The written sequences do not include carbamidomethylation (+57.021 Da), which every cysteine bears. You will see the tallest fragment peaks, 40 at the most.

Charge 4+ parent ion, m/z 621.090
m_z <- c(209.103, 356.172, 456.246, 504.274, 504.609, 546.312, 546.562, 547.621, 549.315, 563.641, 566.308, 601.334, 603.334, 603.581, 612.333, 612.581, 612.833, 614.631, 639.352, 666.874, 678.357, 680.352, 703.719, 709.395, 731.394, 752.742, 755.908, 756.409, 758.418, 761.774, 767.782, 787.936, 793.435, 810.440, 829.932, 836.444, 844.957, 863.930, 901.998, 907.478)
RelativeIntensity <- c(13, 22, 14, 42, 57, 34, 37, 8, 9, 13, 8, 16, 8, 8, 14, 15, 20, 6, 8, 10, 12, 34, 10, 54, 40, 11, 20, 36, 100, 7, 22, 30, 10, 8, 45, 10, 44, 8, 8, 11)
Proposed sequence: AHFPININIENQGKKVEIRNF [0.99]
Bonds covered: 11 of 20
Protein's organism: Chlamydomonas reinhardtii
Precursor neutral mass: 2480.331 Da
Residues whose order the peaks leave open: P4-I5, N11-V16, I18-F21
Fragment assignments: 209.103 -> b2; 356.172 -> b3; 549.315 -> y4; 563.641 -> y14(3+); 566.308 -> b5; 601.334 -> y15(3+); 603.334 -> y20(4+); 603.581 -> y20(4+) 13C; 639.352 -> y16(3+); 666.874 -> y11(2+); 678.357 -> y5; 680.352 -> b6; 709.395 -> y18(3+); 731.394 -> y12(2+); 758.418 -> y19(3+); 787.936 -> y13(2+); 793.435 -> b7; 836.444 -> y14-NH3(2+); 844.957 -> y14(2+); 907.478 -> b8

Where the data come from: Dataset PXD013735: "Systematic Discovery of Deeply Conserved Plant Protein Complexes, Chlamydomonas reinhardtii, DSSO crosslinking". Sample source (organism): Chlamydomonas reinhardtii. Recorded for this sample: run type: fraction series; strain: UTEX 90; material: whole-cell native extract; treatment: DSSO crosslinking (0.5 mM, 1 hour); extract: size exclusion chromatography fraction of native extract; fraction: SEC fraction 14. Protease: chymotrypsin. The fragmentation method was CID, and the measurements were made on Orbitrap Fusion Lumos.